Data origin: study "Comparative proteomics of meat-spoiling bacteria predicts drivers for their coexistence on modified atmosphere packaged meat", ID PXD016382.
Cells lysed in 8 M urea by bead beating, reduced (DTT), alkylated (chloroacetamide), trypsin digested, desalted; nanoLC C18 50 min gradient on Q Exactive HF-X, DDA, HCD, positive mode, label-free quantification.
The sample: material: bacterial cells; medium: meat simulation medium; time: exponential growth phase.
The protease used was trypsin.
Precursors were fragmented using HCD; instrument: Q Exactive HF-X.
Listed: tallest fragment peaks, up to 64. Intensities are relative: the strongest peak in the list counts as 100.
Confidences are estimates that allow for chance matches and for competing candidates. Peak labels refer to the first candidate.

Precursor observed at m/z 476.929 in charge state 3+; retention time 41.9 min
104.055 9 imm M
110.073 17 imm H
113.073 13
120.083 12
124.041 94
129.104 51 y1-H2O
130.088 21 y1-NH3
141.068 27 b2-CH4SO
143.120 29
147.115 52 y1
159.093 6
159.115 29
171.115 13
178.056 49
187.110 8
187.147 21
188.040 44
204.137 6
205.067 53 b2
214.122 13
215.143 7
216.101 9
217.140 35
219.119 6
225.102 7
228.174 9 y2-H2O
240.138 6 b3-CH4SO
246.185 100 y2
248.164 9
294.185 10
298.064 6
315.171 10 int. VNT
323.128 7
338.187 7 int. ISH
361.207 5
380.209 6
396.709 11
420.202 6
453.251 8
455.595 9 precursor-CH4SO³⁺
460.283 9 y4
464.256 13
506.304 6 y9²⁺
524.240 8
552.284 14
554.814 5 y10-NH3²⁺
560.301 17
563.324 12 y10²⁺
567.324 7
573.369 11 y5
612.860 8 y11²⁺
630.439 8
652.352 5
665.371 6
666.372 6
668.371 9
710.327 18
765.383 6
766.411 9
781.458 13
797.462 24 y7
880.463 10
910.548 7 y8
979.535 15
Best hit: GM[Oxidation]VNTISHLVDVK
Estimated confidence: 0.99
Mods: oxidation on M2
Molecular formula: C61H105N17O20S
Backbone bonds with an ion: 9 of 12
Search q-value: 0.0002
From protein: Large ribosomal subunit protein uL30 (rpmD, A0A2R7ZU34)
Protein positions: 45-57
Measured neutral mass: 1427.765 Da
Residues the ladder does not order: G1-M2, S7-H8, V10-D11